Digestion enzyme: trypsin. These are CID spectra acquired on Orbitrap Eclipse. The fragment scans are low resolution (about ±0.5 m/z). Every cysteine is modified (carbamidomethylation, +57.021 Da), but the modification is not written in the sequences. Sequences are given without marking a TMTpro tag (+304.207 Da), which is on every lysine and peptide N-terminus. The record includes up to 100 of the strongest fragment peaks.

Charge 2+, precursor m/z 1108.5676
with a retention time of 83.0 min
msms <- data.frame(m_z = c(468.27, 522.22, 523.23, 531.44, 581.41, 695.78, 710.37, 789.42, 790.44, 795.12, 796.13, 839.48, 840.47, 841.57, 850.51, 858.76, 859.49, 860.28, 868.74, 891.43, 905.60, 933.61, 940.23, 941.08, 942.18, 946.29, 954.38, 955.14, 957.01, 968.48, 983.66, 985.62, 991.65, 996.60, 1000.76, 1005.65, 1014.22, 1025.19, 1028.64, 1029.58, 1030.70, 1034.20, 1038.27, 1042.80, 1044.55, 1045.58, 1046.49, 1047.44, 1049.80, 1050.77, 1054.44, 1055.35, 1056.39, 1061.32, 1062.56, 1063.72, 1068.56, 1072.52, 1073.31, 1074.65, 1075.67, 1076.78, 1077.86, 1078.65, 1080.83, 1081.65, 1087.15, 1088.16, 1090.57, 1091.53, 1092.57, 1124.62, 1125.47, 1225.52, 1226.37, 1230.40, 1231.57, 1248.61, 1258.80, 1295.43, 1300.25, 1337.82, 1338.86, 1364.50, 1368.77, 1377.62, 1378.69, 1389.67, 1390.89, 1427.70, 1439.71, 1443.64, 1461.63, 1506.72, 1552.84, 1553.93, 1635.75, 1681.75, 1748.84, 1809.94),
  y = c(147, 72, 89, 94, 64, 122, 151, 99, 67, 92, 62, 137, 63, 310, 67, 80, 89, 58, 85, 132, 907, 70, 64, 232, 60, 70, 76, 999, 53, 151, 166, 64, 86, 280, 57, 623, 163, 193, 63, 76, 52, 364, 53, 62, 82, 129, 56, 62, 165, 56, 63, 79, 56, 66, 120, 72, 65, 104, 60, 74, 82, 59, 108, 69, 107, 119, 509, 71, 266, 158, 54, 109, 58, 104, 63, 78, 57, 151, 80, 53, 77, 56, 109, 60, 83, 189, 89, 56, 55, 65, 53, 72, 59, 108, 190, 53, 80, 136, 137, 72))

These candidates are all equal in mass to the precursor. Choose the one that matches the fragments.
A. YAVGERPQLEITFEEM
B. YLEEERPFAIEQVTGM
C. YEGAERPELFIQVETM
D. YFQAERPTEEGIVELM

Best fit: B

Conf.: 0.99
Assignments:
  468.27 b1+
  581.41 b2+
  710.37 b3+
  839.48 b4+
  840.47 b4+ iso1
  841.57 b11++
  905.60 b12++
  955.14 b13++
  968.48 b5+
  1005.65 b14++
  1034.20 b15++
  1124.62 b6+
  1125.47 b6+ iso1
  1248.61 y11+
  1368.77 b8+
  1377.62 y12+
  1378.69 y12+ iso1
  1439.71 b9+
  1506.72 y13+
  1552.84 b10+
  1553.93 b10+ iso1
  1635.75 y14+
  1681.75 b11+
  1748.84 y15+
  1809.94 b12+